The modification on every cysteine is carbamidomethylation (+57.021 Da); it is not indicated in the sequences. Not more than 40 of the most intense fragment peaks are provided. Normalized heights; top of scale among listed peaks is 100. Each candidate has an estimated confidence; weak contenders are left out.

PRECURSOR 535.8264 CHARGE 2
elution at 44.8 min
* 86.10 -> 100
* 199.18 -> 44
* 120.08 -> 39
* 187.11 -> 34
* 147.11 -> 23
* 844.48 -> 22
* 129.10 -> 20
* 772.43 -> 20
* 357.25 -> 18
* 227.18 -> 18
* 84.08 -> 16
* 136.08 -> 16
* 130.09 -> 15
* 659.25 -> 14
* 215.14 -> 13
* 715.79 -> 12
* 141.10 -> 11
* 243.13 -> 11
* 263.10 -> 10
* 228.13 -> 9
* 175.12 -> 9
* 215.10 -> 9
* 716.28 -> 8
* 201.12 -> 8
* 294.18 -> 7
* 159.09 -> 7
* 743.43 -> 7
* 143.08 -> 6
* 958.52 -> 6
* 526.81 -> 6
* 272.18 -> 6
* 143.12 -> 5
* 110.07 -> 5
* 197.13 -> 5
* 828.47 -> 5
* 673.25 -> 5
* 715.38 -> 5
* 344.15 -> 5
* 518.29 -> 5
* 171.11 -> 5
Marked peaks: y1 +K 147.11, y3 +PL 357.25, y7 743.43, y8 +T 844.48, b2 +LL 227.18, y1-H2O 129.10, y1-NH3 130.09, a2 199.18, int. LT-H2O 197.13, int. LT 215.14, K-NH3 immonium 84.08, L/I immonium 86.10
Potential peptides:
  LLTGDLTPLK - 0.90
Calculated monoisotopic mass: 1069.6383 Da
Matched intensity: 51%
Backbone bonds with an ion: 4 of 9
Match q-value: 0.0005
Protein: ATP-binding cassette sub-family F member 1 (PSYICH_LOCUS14419, A0A9P0D9H0)
Protein positions: 710-719
Species: Psylliodes chrysocephalus
Order not shown by the fragments: G4-T7, P8-L9

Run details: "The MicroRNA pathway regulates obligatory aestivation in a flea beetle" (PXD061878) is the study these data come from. Species of origin: Psylliodes chrysocephalus. Conditions of this sample: material: whole body, adult females (pool of 4). Digestion protease: trypsin. Instrument: Q Exactive, HCD.